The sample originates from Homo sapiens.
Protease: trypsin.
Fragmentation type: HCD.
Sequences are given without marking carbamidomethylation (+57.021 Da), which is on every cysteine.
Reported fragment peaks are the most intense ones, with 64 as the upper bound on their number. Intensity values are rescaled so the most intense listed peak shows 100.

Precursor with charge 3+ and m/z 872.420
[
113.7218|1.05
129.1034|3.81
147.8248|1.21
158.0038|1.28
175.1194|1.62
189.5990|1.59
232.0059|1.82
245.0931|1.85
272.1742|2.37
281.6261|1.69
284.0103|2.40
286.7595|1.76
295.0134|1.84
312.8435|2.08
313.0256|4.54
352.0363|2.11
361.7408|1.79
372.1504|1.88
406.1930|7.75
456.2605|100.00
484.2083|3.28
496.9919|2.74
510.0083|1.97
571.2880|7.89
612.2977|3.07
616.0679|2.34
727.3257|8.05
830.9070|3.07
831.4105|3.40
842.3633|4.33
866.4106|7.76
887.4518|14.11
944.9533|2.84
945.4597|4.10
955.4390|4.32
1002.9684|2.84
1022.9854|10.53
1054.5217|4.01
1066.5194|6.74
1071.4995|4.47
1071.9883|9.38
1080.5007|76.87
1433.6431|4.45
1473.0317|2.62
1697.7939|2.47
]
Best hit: (pyro)-QEKDKDDLGPDRFSTLTDDPSPR, strong
Mods: cyclisation to pyroglutamate on the N-terminus
Monoisotopic mass: 2614.2147 Da
Explained intensity: 82%
Protein's organism: Homo sapiens
Ion assignments:
[
113.7218|1.05 <?>
129.1034|3.81 <?>
147.8248|1.21 <?>
158.0038|1.28 <?>
175.1194|1.62 <y1>
189.5990|1.59 <?>
232.0059|1.82 <?>
245.0931|1.85 <?>
272.1742|2.37 <y2>
281.6261|1.69 <?>
284.0103|2.40 <?>
286.7595|1.76 <?>
295.0134|1.84 <?>
312.8435|2.08 <?>
313.0256|4.54 <?>
352.0363|2.11 <?>
361.7408|1.79 <?>
372.1504|1.88 <?>
406.1930|7.75 <?>
456.2605|100.00 <y4>
484.2083|3.28 <b4>
496.9919|2.74 <?>
510.0083|1.97 <?>
571.2880|7.89 <y5>
612.2977|3.07 <b5>
616.0679|2.34 <?>
727.3257|8.05 <b6>
830.9070|3.07 <y15 2+>
831.4105|3.40 <y15 2+ 13C>
842.3633|4.33 <b7>
866.4106|7.76 <p-H2O 3+>
887.4518|14.11 <y16 2+>
944.9533|2.84 <y17 2+>
945.4597|4.10 <y17 2+ 13C>
955.4390|4.32 <b8>
1002.9684|2.84 <?>
1022.9854|10.53 <b18 2+>
1054.5217|4.01 <?>
1066.5194|6.74 <y19 2+>
1071.4995|4.47 <y10-NH3>
1071.9883|9.38 <b19-NH3 2+>
1080.5007|76.87 <b19 2+>
1433.6431|4.45 <?>
1473.0317|2.62 <?>
1697.7939|2.47 <b15-H2O>
]